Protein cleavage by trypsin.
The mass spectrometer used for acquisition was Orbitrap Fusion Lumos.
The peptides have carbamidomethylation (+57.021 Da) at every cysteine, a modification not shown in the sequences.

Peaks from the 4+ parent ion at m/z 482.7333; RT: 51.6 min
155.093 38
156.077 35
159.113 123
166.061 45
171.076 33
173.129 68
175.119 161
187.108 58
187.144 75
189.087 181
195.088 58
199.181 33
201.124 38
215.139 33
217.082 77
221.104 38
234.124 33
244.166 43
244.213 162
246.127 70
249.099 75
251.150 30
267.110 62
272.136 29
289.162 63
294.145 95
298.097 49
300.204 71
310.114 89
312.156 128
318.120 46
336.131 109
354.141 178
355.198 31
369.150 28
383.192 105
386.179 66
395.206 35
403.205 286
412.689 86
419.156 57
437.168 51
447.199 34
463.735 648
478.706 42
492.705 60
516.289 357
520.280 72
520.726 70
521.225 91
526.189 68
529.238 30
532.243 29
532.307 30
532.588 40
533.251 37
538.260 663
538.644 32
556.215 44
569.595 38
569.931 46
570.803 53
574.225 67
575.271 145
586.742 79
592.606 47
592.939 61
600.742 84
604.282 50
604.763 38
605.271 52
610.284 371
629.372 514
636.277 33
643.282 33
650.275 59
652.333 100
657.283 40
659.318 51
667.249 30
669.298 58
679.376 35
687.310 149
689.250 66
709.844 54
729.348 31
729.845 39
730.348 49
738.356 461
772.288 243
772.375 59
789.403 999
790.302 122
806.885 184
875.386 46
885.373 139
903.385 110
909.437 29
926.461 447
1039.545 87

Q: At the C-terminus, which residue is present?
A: R, that is, arginine.

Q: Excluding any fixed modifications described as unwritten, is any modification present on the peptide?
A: The answer is no.

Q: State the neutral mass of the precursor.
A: The expression (m/z − 1.00728) × 4 evaluates to 1926.904 Da.

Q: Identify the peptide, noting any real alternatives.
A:
- VSEHGDYTIHCLLNNR [99%]

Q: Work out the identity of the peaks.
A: a(2) 159.11 | y(1) 175.12 | b(2) 187.11 | internal-TI-CO 187.14 | internal-SE-CO 189.09 | internal-HG 195.09 | internal-TI 215.14 | internal-SE 217.08 | internal-EH-H2O 249.10 | internal-IH 251.15 | internal-EH 267.11 | y(2)-NH3 272.14 | y(2) 289.16 | internal-HC 298.10 | internal-HGD 310.11 | internal-SEH-H2O 336.13 | internal-SEH 354.14 | y(3)-NH3 386.18 | y(6) 2+ 395.21 | y(3) 403.21 | internal-GDYT 437.17 | y(7) 2+ 463.74 | y(4) 516.29 | y(8) 2+ 520.28 | y(13) 3+ 538.26 | y(9) 2+ 570.80 | y(15) 3+ 610.28 | y(5) 629.37 | b(11) 2+ 650.28 | y(10) 2+ 652.33 | y(11) 2+ 709.84 | y(12)-H2O 2+ 729.35 | y(12)-NH3 2+ 729.85 | y(12)-NH3 2+ isotope 730.35 | y(12) 2+ 738.36 | y(6)-NH3 772.38 | y(6) 789.40 | y(13) 2+ 806.89 | y(7)-NH3 909.44 | y(7) 926.46 | y(8) 1039.55

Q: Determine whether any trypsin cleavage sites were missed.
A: Zero missed sites.

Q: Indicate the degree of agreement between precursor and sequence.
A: theoretical_mz=482.7324; error=+1.8 ppm.

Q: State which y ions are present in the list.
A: y1, y2, y3, y4, y5, y6, y7, y8, y9, y10, y11, y12, y13 and y15.

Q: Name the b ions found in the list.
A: b2 and b11.